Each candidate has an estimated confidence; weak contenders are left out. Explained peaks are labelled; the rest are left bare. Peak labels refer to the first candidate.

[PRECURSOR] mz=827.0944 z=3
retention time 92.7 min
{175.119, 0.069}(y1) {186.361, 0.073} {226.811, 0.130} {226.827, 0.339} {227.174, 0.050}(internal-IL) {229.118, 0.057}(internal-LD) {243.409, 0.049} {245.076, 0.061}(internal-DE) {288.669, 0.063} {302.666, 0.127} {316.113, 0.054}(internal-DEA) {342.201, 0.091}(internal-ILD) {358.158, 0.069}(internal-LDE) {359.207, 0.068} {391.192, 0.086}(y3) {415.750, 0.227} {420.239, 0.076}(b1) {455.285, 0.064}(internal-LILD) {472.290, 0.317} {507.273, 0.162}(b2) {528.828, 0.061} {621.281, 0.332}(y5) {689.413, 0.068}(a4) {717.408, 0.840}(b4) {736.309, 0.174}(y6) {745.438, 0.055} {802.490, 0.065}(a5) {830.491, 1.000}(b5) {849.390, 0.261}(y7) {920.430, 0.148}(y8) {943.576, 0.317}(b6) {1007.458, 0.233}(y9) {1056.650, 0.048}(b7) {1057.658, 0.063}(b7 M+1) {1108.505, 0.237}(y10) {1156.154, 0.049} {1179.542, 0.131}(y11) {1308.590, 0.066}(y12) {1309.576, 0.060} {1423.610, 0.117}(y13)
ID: [TMTpro]-DSPILILDEATSALDTESER (very strong, 99%)
Chemical formula: C99[13C]7H176N24[15N]2O41
Mass error: -1.9 ppm
Intensity explained: 75%
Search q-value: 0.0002

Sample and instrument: The protein sample was treated with trypsin for digestion. Note that the instrument was Orbitrap Fusion Lumos.